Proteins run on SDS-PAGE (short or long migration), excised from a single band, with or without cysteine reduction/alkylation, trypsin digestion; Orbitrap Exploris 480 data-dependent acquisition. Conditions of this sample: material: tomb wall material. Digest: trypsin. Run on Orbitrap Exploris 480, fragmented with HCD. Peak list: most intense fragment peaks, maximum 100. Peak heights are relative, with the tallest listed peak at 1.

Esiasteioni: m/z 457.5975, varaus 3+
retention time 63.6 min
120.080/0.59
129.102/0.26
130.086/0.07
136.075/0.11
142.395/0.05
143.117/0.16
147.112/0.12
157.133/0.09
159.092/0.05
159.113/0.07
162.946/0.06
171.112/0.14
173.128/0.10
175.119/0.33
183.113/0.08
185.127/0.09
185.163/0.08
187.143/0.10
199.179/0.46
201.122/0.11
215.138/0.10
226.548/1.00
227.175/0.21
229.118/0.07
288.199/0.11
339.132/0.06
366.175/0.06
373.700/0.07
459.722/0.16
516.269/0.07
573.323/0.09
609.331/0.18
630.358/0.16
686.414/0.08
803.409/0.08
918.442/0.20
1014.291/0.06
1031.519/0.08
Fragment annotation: {"175.119": "y1 +R", "609.331": "y5", "373.700": "y6^2+ +H", "803.409": "y7 +G", "918.442": "y8 +D", "459.722": "y8^2+", "1031.519": "y9 +L", "516.269": "y9^2+", "227.175": "b2 +LL", "199.179": "a2", "136.075": "imm Y"}
What it could be:
1. LLLLDGHSLAYR (99%)
Modifications: none; Chemical formula: C63H103N17O17; Calculated mass: 1369.7718 Da; Precursor error: -0.8 ppm; Intensity explained: 33%; Bonds covered: 7 of 11; Measured neutral mass: 1369.771 Da